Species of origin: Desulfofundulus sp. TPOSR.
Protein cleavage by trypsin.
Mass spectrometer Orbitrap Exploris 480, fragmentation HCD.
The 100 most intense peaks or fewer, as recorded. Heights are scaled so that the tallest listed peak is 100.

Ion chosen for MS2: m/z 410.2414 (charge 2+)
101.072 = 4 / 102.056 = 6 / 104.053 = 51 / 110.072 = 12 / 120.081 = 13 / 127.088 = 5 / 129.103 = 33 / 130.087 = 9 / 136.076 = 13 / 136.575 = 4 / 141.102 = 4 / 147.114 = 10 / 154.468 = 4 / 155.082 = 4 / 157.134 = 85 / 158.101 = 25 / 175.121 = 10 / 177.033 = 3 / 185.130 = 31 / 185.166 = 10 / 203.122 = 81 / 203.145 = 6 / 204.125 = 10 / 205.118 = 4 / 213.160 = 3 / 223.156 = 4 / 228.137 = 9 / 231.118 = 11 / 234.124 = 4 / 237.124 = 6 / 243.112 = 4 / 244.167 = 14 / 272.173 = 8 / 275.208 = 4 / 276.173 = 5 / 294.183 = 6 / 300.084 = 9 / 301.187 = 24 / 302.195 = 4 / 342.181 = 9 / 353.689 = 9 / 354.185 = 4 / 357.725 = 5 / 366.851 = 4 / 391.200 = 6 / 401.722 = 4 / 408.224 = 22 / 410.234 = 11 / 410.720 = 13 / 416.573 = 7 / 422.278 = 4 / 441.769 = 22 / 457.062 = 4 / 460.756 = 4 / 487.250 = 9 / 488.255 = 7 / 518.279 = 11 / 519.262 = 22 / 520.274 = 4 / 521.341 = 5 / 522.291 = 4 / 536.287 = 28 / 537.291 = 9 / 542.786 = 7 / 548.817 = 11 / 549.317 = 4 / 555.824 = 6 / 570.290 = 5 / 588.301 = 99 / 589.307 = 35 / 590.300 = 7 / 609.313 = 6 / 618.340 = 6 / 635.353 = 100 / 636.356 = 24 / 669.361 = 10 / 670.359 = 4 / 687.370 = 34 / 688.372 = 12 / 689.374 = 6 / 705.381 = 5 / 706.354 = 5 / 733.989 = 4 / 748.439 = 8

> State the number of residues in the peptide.
Length: 7 residues.

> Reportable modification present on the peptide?
No modification to report.

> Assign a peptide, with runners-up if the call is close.
ALVQNFK
Probability correct: 0.99

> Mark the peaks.
imm Q at 101.072, imm F at 120.081, y1-H2O at 129.103, y1-NH3 at 130.087, y1 at 147.114, a2 at 157.134, b2 at 185.130, y2-H2O at 276.173, y2 at 294.183, internal-VQN at 342.181, y3-NH3 at 391.200, y3 at 408.224, y4-H2O at 518.279, y4-NH3 at 519.262, y4 at 536.287, y4 13C at 537.291, y5 at 635.353, y5 13C at 636.356, y6 at 748.439

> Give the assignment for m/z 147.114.
The ion y1 gives the peak at m/z 147.114; it corresponds to the last residue (K), charge 1+.

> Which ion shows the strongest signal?
The ion at m/z 635.353 is y5, corresponding to the last 5 residues (VQNFK), charge 1+.

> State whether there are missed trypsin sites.
No.